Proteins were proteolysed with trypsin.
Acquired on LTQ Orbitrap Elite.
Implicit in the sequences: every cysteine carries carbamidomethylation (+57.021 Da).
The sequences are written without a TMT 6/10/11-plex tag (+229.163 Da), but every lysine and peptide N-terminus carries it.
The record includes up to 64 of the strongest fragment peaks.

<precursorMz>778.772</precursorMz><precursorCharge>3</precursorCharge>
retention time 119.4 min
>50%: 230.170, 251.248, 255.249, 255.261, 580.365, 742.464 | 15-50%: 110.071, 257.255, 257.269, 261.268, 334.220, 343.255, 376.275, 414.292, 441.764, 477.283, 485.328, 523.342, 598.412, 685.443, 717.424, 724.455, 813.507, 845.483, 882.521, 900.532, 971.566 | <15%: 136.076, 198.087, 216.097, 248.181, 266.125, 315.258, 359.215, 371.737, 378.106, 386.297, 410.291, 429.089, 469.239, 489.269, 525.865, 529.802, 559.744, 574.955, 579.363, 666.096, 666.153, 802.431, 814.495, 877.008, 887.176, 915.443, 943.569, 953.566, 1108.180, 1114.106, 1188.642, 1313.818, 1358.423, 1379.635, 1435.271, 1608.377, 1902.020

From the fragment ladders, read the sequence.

At charge 3+, a precursor m/z of 778.772 gives a neutral mass of 2333.294 Da.

Stepping through the y ions from the C-terminus, beginning from water plus a proton (19.018):
y1 376.275: +357.257 = K(+229.16)
y2 523.342: +147.067 = F
y3 580.365: +57.023 = G
y4 717.424: +137.059 = H
y ion 845.483: +128.059 = maybe Q, or A + G; order not shown
Final y -> MH+: 1488.82 = a stretch of undetermined residues

Here is the b series, read from the N-terminus and starting from a proton (1.007):
b1 343.255: +342.248 = L/I with the terminal +229.16
b2 414.292: +71.037 = A
b3 485.328: +71.036 = A
b4 598.412: +113.084 = L/I
b5 685.443: +87.031 = S
b6 742.464: +57.021 = G
b7 813.507: +71.043 = A
b8 900.532: +87.025 = S
b9 971.566: +71.034 = A

Across the two ladders, b 971.566 to the complement of y 845.483: 518.26 = a stretch of undetermined residues

Reading, N- to C-terminus: LAALSGASA{518.26}{128.059}HGFK (unresolved stretches are given as masses). Read L as L or I.

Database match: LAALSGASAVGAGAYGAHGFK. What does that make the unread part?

- VGAGAY: calculated 518.249, observed 518.26
- GA: calculated 128.059, observed 128.059
The peptide's calculated mass is 2333.290 Da.

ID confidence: near certain, 99%
Peaks accounted for:
376.275	y1
523.342	y2
580.365	y3
717.424	y4
359.215	y4(2+)
845.483	y6
343.255	b1
414.292	b2
485.328	b3
598.412	b4
685.443	b5
742.464	b6
813.507	b7
900.532	b8
971.566	b9
724.455	b6-H2O
882.521	b8-H2O
953.566	b9-H2O
315.258	a1
386.297	a2
198.087	internal-SGA-H2O
216.097	internal-SGA
266.125	internal-GAH
110.071	imm. H
136.076	imm. Y
230.170	intact tag